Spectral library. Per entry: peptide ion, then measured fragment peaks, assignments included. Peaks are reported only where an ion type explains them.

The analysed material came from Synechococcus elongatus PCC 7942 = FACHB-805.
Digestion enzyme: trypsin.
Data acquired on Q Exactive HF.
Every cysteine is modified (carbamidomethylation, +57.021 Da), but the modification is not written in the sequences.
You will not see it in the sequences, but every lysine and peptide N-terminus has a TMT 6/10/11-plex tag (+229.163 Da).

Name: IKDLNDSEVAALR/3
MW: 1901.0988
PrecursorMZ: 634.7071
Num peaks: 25
112.087 11 Imm-R-NH3
158.093 21 y1-NH3
175.119 96 y1
230.170 91 tag ion
271.177 15 y2-NH3
315.260 15 a1
343.255 16 b1
359.240 9 y3
408.273 100 b3^2
430.277 12 y4
521.838 16 b5^2
529.346 26 y5
579.351 49 b6^2
622.867 16 b7^2
629.033 11 parent-NH3^3
678.382 9 b8-H2O^2
687.388 64 b8^2
736.922 28 b9^2
745.421 53 y7
772.441 18 b10^2
780.434 10 y12^2
860.448 10 y8
974.490 13 y9
1087.575 31 y10
1202.604 9 y11
Chance of being right: 0.99

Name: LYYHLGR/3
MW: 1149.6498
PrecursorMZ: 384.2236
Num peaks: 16
110.072 89 Imm-H
136.076 61 Imm-Y
158.093 25 y1-NH3
175.119 100 y1
215.114 9 y2-NH3
230.170 43 tag ion
232.141 17 y2
241.645 11 y4^2
315.259 15 a1
343.254 47 b1
345.224 41 y3
478.323 11 a2
482.284 17 y4
506.318 43 b2
641.386 9 a3
669.381 12 b3
Chance of being right: 0.99